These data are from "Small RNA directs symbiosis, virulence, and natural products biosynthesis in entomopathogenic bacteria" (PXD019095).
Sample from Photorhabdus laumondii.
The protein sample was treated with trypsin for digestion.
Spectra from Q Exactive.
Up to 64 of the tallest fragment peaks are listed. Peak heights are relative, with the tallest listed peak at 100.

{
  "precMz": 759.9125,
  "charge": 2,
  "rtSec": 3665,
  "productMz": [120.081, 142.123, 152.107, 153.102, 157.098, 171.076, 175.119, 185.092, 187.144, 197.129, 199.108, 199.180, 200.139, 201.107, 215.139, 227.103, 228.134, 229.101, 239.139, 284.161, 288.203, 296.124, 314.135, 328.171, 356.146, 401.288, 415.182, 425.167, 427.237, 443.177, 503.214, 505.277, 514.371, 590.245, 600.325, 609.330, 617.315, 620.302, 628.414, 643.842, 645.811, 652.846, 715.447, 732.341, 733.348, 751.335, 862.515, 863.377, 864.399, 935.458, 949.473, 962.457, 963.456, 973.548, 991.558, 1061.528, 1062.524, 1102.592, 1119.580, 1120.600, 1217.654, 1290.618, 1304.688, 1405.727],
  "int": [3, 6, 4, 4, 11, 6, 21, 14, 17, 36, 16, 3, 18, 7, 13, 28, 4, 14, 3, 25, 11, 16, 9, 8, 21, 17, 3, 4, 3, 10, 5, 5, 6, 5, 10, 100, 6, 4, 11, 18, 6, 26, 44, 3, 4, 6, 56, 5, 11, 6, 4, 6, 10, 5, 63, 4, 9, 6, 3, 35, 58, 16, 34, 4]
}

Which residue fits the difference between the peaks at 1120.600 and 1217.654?
gap=97.054; residue=proline (P); residue mass=97.053

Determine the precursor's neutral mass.
1517.810 Da [(m/z − 1.00728) × 2].

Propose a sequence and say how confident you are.
LTSPEEFSNILLR
Confidence: 99%

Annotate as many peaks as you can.
175.12: y1, 288.20: y2, 401.29: y3, 514.37: y4, 628.41: y5, 715.45: y6, 862.52: y7, 991.56: y8, 1120.60: y9, 1217.65: y10, 609.33: y10(2+), 1304.69: y11, 652.85: y11(2+), 1405.73: y12, 215.14: b2, 973.55: y8-H2O, 1102.59: y9-H2O, 600.33: y10-H2O(2+), 643.84: y11-H2O(2+), 197.13: b2-H2O, 284.16: b3-H2O, 187.14: a2, 157.10: int SP-CO, 185.09: int SP, 199.11: int PE-CO, 227.10: int PE, 296.12: int SPE-H2O, 314.14: int SPE, 356.15: int PEE, 415.18: int TSPE, 443.18: int SPEE, 503.21: int PEEF, 590.25: int PEEFS, 120.08: F immonium
Probable second peptide in the scan: NIPMVVMDWGQAR, charge 2, m/z 758.87; its peaks: 228.13: b2, 617.32: y5, 732.34: y6, 863.38: y7, 962.46: y8, 1061.53: y9